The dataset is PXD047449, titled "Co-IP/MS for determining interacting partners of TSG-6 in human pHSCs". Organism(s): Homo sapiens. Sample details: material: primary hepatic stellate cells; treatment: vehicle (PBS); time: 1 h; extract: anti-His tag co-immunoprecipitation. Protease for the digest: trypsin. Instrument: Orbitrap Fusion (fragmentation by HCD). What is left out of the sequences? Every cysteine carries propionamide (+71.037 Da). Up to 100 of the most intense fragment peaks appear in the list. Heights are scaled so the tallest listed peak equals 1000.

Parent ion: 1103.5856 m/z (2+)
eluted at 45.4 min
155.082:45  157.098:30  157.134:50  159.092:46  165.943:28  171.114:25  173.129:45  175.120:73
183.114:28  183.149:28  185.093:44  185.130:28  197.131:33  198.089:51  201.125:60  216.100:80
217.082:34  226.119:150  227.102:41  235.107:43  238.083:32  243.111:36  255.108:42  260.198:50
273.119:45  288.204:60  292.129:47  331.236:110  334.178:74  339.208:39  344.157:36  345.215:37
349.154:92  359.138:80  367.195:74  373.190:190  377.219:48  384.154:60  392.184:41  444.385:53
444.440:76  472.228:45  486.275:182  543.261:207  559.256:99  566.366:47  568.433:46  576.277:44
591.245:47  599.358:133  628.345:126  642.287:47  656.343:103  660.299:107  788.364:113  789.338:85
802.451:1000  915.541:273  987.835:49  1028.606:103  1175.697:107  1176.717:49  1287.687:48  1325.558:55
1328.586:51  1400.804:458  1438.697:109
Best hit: LGYAGNTEPQFIIPSCIAIK
Match probability: 99%
Molecular formula: C101H160N24O29S | Error: +2.8 ppm | Share of listed intensity explained: 71% | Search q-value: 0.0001 | Order not fixed by the main ion series: L1-G2, A4-N6, T7-E8, P9-Q10, F11-I12, P14-I17, I19-K20
Marked peaks:
y7: 802.45
y12: 1400.80
y8: 915.54
int(PSCIA): 543.26
int(PQF): 373.19
int(PQFI): 486.28
int(PQ): 226.12
int(PQFII): 599.36
b8-H2O: 788.36
y3: 331.24
b7-NH3: 660.30
y10: 1175.70
int(PSCIAI): 656.34
b6-NH3: 559.26
int(GYAG): 349.15
b8-NH3: 789.34
int(PSC): 359.14
int(NT): 216.10
b3: 334.18
int(NT-H2O): 198.09
y2: 260.20
int(IA-CO): 157.13
int(GYA): 292.13
int(IPSC): 472.23
int(GNT): 273.12
int(PS): 185.09
b6: 576.28
int(YA): 235.11
int(GNT-H2O): 255.11
int(EP): 227.10
int(AGNT): 344.16
int(AGN): 243.11
int(PS-CO): 157.10
int(IA): 185.13
b2: 171.11